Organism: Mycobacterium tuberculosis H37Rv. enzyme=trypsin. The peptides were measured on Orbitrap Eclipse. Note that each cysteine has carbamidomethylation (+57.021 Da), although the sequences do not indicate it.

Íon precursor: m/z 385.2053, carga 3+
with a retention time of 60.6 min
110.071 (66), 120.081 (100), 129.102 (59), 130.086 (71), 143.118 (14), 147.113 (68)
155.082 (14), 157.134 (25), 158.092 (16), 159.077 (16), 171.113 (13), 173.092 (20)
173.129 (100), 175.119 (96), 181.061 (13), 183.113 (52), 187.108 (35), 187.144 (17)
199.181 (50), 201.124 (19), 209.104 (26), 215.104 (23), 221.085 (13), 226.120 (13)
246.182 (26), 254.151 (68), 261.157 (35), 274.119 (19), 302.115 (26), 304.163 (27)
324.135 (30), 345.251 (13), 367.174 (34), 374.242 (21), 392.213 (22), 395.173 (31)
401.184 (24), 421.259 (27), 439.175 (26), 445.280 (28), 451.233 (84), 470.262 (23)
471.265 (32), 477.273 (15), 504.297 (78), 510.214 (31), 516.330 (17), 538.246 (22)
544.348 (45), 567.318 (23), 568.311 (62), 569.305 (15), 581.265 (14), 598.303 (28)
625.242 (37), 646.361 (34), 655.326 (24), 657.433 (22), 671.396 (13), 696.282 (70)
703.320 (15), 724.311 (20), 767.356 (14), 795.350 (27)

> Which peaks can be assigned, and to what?
110.071 immonium H; 129.102 y1-H2O; 130.086 y1-NH3; 147.113 y1; 157.134 a2; 173.129 y3++; 246.182 y2; 345.251 y3; 392.213 y6++; 646.361 y5

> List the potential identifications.
LADAHWDVVK
Est. probability: 99%
Lower-ranked matches: none

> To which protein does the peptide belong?
Probable zinc metalloprotease Zmp1 (zmp1, I6X8R2), residues 209 to 218.